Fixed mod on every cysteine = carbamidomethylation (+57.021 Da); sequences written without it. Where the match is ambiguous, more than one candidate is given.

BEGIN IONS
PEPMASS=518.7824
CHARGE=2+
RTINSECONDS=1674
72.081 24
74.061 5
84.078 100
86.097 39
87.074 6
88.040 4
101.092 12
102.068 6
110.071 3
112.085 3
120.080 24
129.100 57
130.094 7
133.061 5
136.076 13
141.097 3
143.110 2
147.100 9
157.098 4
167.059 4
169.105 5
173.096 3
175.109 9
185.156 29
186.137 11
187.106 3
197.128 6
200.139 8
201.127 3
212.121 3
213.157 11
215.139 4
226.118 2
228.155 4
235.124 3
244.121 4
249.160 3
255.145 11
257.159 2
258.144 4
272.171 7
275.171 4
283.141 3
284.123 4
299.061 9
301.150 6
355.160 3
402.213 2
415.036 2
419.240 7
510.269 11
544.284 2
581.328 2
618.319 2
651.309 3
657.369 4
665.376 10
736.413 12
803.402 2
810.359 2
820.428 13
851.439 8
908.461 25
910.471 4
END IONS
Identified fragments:
72.081	imm(V)
88.040	imm(D)
120.080	imm(F)
255.145	y2-NH3
272.171	y2
283.141	b3-H2O
284.123	b3-NH3
301.150	b3
355.160	b4-NH3
402.213	y3-NH3
419.240	y3
510.269	prec-NH3^2+
618.319	b6
665.376	y5
736.413	y6
851.439	y7
908.461	y8
Hits:
1) KGDAFVFPR	near certain
Elemental formula: C49H73N13O12 | Calculated mass: 1035.5502 Da | Precursor error: +0.1 ppm | Matched intensity: 27% | Bonds covered: 6 of 8 | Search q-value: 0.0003 | Precursor neutral mass: 1035.550 Da | Order taken from the database: F5-V6, P8-R9

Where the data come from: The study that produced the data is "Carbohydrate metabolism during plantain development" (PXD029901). The specimen is from Musa AAB Group. Experimental condition: material: fruit pulp; extract: phenol extraction, ammonium acetate precipitation, tryptic digest. Protease for the digest: trypsin. Data acquired on Q Exactive.